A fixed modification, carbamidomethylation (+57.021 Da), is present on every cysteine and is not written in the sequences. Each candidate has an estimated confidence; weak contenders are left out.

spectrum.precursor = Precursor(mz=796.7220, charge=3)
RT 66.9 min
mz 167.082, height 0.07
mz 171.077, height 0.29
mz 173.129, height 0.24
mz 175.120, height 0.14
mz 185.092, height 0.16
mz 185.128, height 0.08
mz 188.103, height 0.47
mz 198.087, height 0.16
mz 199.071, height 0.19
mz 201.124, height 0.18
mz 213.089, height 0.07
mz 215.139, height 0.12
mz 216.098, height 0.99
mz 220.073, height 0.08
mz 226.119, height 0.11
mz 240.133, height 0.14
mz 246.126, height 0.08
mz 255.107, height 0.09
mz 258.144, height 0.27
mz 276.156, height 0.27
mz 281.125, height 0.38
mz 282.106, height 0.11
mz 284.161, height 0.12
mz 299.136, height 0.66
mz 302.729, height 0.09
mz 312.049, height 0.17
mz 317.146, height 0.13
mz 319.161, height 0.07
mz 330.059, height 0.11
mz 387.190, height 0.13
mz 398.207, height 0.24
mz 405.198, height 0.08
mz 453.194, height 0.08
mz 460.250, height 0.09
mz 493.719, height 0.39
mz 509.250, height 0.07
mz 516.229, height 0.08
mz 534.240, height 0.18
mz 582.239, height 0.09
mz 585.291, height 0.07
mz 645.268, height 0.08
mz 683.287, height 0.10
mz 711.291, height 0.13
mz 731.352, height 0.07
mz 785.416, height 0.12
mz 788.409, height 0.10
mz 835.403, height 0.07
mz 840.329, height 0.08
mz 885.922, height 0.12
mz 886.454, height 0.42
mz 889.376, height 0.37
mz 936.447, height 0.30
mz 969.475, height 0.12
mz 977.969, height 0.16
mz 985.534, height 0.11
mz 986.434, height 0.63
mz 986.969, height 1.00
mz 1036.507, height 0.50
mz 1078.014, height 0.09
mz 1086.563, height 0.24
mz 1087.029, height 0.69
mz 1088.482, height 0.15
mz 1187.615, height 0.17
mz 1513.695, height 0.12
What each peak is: 173.13 = int TV-CO; 188.10 = a2; 198.09 = b2-H2O; 199.07 = b2-NH3; 201.12 = int TV; 215.14 = int TL; 216.10 = b2; 258.14 = y2-H2O; 276.16 = y2; 299.14 = b3-H2O; 317.15 = b3; 387.19 = y3-H2O; 398.21 = b4-H2O; 405.20 = y3; 460.25 = int TTTR; 493.72 = y8²⁺; 516.23 = y4-H2O; 534.24 = y4; 582.24 = int PPEEE; 645.27 = y5-H2O; 835.40 = y14²⁺; 885.92 = y15²⁺; 889.38 = y7; 936.45 = y16²⁺; 977.97 = y17-H2O²⁺; 986.43 = y8; 986.97 = y17²⁺; 1036.51 = y18²⁺; 1078.01 = y19-H2O²⁺; 1087.03 = y19²⁺; 1513.70 = y13
Candidates:
- NTTVTTTRPTLDTPPEEEEEK (high, 99%)
Mods: none; Chemical formula: C99H162N26O42; Explained intensity: 67%; Backbone bonds with an ion: 12 of 20; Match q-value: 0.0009; Protein: Sodium-dependent transporter snf-5 (snf-5, G5EBM5); Location: 61-81; Organism: Caenorhabditis elegans; Measured neutral mass: 2387.144 Da

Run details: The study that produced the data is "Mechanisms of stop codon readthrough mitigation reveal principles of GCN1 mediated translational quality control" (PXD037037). The study's record names Caenorhabditis elegans and Homo sapiens. Digest: trypsin. The mass spectrometer used was Q Exactive HF, with HCD as the fragmentation method.